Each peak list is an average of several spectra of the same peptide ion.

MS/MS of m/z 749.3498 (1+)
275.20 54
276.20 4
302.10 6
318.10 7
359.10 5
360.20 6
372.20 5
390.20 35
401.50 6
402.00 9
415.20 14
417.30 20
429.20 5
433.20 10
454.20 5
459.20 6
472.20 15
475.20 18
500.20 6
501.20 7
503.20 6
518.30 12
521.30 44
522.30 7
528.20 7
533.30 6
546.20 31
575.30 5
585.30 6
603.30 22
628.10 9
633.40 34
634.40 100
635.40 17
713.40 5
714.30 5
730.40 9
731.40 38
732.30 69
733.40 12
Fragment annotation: 275.20 (y3) | 390.20 (y4) | 475.20 (b4) | 518.30 (a5) | 521.30 (y5) | 522.30 (y5 iso1) | 528.20 (b5-H2O) | 546.20 (b5) | 585.30 (b6-H2O) | 603.30 (b6) | 634.40 (y6) | 635.40 (y6 iso1) | 731.40 (prec-H2O) | 732.30 (prec-NH3)
Putative IDs:
- DIMDAGK (99%)
Modified residues: none
Formula: C30H52N8O12S
Order not fixed by the main ion series: none

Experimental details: Species of origin: Escherichia coli. Precursor fragmentation: CID. Low-resolution MS/MS; allow 0.5 m/z on fragment masses.